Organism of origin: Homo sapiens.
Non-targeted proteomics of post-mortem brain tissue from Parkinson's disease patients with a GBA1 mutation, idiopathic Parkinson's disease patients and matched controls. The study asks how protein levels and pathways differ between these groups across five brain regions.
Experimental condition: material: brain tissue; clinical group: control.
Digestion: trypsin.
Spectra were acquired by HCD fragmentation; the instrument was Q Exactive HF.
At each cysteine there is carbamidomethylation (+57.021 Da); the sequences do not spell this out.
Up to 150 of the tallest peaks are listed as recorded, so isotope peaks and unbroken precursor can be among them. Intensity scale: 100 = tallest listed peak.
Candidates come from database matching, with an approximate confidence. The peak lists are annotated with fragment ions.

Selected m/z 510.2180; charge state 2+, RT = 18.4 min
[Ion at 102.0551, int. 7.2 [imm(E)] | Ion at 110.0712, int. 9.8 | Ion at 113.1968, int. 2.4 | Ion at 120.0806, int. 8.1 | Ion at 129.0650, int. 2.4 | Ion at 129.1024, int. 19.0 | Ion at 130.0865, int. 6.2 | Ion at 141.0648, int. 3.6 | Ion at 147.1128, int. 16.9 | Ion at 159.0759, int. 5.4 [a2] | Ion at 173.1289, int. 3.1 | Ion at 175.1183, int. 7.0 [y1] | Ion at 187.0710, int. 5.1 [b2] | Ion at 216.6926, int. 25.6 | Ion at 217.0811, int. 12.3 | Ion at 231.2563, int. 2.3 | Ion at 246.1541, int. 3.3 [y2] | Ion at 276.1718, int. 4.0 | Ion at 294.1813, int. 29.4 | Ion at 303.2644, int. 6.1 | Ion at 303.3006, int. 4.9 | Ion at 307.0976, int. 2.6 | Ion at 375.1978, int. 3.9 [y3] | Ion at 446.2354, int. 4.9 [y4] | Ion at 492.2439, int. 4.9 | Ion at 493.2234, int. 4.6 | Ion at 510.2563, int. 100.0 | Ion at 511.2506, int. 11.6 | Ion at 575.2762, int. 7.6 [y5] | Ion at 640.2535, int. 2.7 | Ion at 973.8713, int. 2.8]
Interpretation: GEEEEAEAR - very high, 99%
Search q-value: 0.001; Protein: PH and SEC7 domain-containing protein 1 (PSD, A5PKW4); Order not shown by the fragments: G1-E2